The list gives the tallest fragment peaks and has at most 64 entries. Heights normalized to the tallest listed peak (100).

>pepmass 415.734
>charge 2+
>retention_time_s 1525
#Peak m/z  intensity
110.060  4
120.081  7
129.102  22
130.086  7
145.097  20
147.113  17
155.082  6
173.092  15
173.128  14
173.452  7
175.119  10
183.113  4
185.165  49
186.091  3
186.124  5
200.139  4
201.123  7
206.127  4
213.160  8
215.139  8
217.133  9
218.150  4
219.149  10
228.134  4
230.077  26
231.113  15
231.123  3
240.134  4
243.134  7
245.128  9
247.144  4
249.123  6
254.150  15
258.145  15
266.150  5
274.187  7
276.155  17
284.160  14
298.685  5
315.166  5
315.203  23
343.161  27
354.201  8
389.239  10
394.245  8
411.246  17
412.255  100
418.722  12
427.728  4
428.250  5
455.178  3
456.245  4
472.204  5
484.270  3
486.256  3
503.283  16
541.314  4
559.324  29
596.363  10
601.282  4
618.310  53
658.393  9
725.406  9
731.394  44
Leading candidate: VLDNLEK, 0.99
Mods: none
Monoisotopic mass: 829.4545 Da
Share of listed intensity explained: 37%
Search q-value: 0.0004
Measured neutral mass: 829.453 Da
Residues whose order the peaks leave open: none
Fragment matches: y1-H2O (129.102), y1-NH3 (130.086), y1 (147.113), a2 (185.165), b2 (213.160), y2-H2O (258.145), y2 (276.155), LDN internal (343.161), y3 (389.239), LDNL internal (456.245), DNLE internal (472.204), y4-NH3 (486.256), y4 (503.283), y5-NH3 (601.282), y5 (618.310), y6 (731.394)

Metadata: The study covers Sulfurospirillum multivorans and Sulfurospirillum cavolei NBRC 109482. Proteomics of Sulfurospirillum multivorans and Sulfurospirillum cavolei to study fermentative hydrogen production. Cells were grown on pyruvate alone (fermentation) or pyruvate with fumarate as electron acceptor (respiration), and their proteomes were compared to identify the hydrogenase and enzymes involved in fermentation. The sample: material: cells; extract: crude extract, short SDS gel cleanup. For digestion, trypsin was used. Spectra from Orbitrap Fusion, fragmentation method HCD.